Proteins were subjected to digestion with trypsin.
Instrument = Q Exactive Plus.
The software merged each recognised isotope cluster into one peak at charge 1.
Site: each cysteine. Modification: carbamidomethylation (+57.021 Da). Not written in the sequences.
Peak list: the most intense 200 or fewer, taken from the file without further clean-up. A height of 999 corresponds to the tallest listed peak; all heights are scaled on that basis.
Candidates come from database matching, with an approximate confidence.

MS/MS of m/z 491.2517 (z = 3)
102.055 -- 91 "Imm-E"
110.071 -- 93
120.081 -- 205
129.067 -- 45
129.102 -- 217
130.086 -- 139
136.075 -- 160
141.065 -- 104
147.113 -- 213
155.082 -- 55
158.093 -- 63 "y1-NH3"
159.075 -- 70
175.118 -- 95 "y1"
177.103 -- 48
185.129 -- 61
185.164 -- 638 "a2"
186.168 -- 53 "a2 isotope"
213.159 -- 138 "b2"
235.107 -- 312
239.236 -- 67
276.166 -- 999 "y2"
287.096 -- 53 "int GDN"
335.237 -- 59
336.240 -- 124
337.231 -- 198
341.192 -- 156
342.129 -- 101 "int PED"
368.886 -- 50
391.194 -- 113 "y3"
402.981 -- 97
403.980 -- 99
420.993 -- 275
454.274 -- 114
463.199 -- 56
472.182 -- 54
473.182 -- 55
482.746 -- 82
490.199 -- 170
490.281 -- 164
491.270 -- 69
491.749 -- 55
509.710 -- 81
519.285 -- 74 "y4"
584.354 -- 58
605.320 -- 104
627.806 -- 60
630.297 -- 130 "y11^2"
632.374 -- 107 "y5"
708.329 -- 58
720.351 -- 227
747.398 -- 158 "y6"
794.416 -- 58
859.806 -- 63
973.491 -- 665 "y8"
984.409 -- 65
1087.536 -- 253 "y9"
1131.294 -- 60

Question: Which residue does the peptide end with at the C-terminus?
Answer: Arginine (R)

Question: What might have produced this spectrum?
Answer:
  IVGDNPEDIKN[+0.9840]TR	very strong, 99%

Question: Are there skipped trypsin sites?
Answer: 1, located after K10.

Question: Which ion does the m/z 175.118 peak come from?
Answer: The signal at m/z 175.118 corresponds to y1, namely the last residue (R), charge 1+.

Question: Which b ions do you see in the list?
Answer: b2.

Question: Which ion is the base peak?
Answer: m/z 276.166, ion y2, the last 2 residues (TR), charge 1+.